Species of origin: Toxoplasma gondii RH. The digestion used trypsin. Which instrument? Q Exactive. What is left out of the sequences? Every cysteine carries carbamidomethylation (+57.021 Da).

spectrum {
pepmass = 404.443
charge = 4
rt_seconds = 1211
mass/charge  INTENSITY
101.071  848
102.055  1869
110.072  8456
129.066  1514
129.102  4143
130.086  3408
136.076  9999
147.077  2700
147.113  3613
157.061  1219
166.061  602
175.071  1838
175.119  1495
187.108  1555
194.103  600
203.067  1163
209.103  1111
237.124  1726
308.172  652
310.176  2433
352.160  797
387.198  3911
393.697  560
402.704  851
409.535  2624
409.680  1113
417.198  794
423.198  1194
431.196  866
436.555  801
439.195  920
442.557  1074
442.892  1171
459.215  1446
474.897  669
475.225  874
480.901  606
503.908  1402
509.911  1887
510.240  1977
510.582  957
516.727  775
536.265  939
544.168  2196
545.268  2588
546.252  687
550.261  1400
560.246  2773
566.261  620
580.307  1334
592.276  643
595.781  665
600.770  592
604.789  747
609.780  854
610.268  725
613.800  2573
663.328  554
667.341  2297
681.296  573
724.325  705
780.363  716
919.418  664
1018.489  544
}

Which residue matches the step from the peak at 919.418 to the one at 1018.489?
For a gap of 99.071, the match is valine (V), with residue mass 99.068.

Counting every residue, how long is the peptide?
15 amino acid residues.

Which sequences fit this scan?
SSDVHAVDHSGNVYK
Confidence: 99%

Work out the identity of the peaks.
110.072 (immonium H); 129.102 (y1-18); 130.086 (y1-17); 136.076 (immonium Y); 147.077 (a2); 147.113 (y1); 157.061 (b2-18); 175.071 (b2); 203.067 (internal SD); 209.103 (internal HA); 308.172 (internal VHA); 310.176 (y2); 352.160 (internal DVH); 393.697 (y7-18^2); 402.704 (y7^2); 409.535 (y11^3); 423.198 (internal DVHA); 439.195 (internal SDVH); 442.557 (y12^3); 442.892 (y12^3 13C); 480.901 (y13^3); 509.911 (y14^3); 536.265 (y10-18^2); 545.268 (y10^2); 580.307 (y5); 604.789 (y11-18^2); 613.800 (y11^2); 663.328 (y12^2); 667.341 (y6); 919.418 (y8); 1018.489 (y9)

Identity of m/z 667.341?
The peak at m/z 667.341 comes from y6, that is, the last 6 residues (SGNVYK), charge 1+.